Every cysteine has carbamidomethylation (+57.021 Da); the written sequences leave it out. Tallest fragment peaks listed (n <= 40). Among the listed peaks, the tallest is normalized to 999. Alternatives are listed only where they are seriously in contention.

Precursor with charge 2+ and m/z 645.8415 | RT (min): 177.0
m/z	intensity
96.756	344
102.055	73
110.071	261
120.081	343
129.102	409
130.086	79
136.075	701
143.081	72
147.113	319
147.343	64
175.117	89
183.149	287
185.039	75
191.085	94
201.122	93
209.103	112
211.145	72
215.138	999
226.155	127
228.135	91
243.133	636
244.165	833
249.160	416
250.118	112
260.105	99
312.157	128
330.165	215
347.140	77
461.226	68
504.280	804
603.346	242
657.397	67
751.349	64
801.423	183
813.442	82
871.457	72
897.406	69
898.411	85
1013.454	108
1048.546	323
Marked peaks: 215.138 = a_2; 244.165 = y_2; 504.280 = y_4; 136.075 = imm(Y); 243.133 = b_2; 129.102 = y_1-H2O; 1048.546 = y_9; 147.113 = y_1; 603.346 = y_5; 330.165 = b_3; 312.157 = b_3-H2O; 226.155 = y_2-H2O; 260.105 = internal-MQ; 228.135 = internal-QV; 813.442 = y_7-NH3; 130.086 = y_1-NH3; 347.140 = internal-SMQ; 102.055 = imm(E)
Match: IESMQVVPYPK
Conf.: 99%
Calculated monoisotopic mass: 1289.6690 Da
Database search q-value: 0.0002
From protein: HP domain-containing protein (TRIADDRAFT_54421, B3RRZ6)
Residues: 23-33
Precursor neutral mass: 1289.668 Da
Residues the ladder does not order: I1-E2, M4-V6, P8-Y9

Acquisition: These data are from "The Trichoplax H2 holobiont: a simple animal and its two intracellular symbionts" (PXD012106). Sample organism: Trichoplax sp. H2. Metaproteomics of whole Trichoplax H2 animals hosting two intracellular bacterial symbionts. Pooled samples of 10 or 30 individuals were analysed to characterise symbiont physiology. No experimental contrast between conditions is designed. Sample conditions: material: whole animals. The sample was digested using trypsin. Mass spectrometer: Q Exactive. Fragmentation method: HCD.